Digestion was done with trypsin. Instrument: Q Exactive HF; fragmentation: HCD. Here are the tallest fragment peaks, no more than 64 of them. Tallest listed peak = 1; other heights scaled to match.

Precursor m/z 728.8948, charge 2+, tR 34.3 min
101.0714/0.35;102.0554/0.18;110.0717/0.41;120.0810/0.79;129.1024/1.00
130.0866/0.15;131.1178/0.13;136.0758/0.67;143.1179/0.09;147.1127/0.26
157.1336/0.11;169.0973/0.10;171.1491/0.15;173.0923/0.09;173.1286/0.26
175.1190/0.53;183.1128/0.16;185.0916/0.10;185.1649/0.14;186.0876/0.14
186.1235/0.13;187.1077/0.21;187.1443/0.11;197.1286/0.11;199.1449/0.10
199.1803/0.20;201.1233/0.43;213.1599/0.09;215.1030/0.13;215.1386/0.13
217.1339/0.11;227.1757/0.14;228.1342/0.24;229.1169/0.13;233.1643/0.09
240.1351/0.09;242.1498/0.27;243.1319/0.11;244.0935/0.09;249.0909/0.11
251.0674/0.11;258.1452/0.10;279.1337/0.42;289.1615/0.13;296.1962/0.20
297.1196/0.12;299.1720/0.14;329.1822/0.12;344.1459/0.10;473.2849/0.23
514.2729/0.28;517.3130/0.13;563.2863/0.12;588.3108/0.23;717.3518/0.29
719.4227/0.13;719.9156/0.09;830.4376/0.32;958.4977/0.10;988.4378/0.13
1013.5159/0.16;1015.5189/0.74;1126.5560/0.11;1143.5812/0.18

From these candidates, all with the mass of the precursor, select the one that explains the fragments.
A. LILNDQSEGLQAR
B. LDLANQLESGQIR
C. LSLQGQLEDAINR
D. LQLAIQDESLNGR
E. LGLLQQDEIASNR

Choice C, LSLQGQLEDAINR.

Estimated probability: 99%
Peaks accounted for: 1015.5189 = y9; 175.1190 = y1; 201.1233 = b2; 101.0714 = immonium Q; 830.4376 = y7; 717.3518 = y6; 173.1286 = a2; 473.2849 = y4; 588.3108 = y5; 296.1962 = b3-H2O; 1143.5812 = y10; 102.0554 = immonium E; 183.1128 = b2-H2O; 299.1720 = internal LQG; 289.1615 = y2; 329.1822 = internal SLQ; 563.2863 = y10-H2O++; 1126.5560 = y10-NH3; 958.4977 = y8